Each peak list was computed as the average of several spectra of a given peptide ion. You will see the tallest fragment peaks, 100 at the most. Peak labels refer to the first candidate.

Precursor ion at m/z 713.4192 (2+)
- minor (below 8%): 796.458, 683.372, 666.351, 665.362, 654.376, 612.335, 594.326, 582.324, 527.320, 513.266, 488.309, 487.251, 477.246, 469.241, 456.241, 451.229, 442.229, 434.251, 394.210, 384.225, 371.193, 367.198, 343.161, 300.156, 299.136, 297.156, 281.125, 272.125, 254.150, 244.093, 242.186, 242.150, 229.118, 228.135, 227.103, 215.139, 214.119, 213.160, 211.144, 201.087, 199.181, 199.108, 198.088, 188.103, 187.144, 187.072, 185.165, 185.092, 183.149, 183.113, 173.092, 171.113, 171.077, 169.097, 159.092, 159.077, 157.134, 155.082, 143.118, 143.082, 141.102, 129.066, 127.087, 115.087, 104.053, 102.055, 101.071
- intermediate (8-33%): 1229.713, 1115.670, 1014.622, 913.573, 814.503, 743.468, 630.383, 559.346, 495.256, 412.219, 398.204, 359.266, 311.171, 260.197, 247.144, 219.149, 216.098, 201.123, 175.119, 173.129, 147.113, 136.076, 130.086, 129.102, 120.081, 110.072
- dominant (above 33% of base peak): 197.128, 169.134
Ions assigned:
y(1)+ +K 147.11
y(2)+ +L 260.20
y(3)+ +V 359.27
y(4)+ +E 488.31
y(5)+ +A 559.35
y(6)+ +A 630.38
y(7)+ +I 743.47
y(8)+ +A 814.50
y(9)+ +V 913.57
y(10)+ +T 1014.62
y(11)+ +T 1115.67
y(12)+ +N 1229.71
b(2)+ +PV 197.13
b(3)+ +N 311.17
b(4)+ +T 412.22
b(5)+ +T 513.27
b(6)+ +V 612.34
b(7)+ +A 683.37
b(8)+ +I 796.46
y(1)-H2O+ 129.10
y(1)-NH3+ 130.09
y(2)-H2O+ 242.19
b(4)-H2O+ 394.21
b(5)-H2O+ 495.26
b(6)-H2O+ 594.33
b(7)-H2O+ 665.36
b(7)-NH3+ 666.35
a(2)+ 169.13
a(4)+ 384.23
int. AA-CO 115.09
int. AA 143.08
int. VA-CO 143.12
int. VA 171.11
int. AE-CO 173.09
int. TV-CO 173.13
int. TV-H2O 183.11
int. VL-CO 185.17
int. NT-CO 188.10
int. NT-H2O 198.09
int. AE 201.09
int. TV 201.12
int. VL 213.16
int. VN 214.12
int. NT 216.10
int. EV 229.12
int. AAE 272.13
int. AEV 300.16
int. AAEV 371.19
imm(E) 102.06
Putative peptide: PVNTTVAIAAEVLK - 99%
Modified residues: none
Theoretical neutral mass: 1424.8239 Da
Intensity explained: 69%

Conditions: The sample was prepared from Escherichia coli. Precursors were fragmented using HCD.